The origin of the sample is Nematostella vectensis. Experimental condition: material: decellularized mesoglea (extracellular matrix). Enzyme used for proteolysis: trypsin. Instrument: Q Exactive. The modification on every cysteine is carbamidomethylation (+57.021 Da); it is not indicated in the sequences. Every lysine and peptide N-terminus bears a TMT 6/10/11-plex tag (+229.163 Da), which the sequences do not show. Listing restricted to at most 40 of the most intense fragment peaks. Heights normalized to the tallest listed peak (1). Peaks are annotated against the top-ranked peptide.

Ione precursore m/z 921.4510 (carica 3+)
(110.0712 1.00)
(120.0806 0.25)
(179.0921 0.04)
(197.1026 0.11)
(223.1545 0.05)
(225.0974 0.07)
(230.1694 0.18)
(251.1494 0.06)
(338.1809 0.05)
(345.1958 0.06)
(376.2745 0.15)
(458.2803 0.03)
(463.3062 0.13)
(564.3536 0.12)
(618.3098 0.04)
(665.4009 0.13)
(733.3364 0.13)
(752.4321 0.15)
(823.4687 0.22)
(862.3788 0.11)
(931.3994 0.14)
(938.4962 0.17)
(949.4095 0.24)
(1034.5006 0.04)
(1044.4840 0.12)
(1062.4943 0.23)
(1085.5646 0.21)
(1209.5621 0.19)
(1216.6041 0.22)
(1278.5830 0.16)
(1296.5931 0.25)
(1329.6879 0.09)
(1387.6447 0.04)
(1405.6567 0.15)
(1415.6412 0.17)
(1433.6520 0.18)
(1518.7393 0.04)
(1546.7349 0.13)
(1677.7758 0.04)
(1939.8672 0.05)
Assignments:
376.2745,y1
463.3062,y2
564.3536,y3
665.4009,y4
752.4321,y5
823.4687,y6
938.4962,y7
1085.5646,y8
1216.6041,y9
1329.6879,y10
345.1958,b1
458.2803,b2
618.3098,b3
733.3364,b4
862.3788,b5
949.4095,b6
1062.4943,b7
1209.5621,b8
1296.5931,b9
1433.6520,b10
1546.7349,b11
1677.7758,b12
1939.8672,b14
223.1545,y2-H2O^2
931.3994,b6-H2O
1044.4840,b7-H2O
1278.5830,b9-H2O
1415.6412,b10-H2O
1034.5006,a7
1405.6567,a10
1518.7393,a11
197.1026,int SH-CO
225.0974,int SH
251.1494,int HL
338.1809,int SHL
110.0712,imm H
120.0806,imm F
230.1694,whole tag
Match: DLCDESLFSHLMFDASTTSK
Estimated confidence: near certain
Modified residues: only the fixed ones
Elemental formula: C114[13C]8H190N26[15N]2O40S2
Monoisotopic mass: 2761.3345 Da
Error: -1.2 ppm
Share of listed intensity explained: 99%
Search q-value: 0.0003
From protein: Voltage-dependent calcium channel alpha-2/delta subunit conserved region domain-containing protein (NEMVEDRAFT_v1g199711, A7RNH2)
Neutral mass: 2761.331 Da
Residues the ladder does not order: none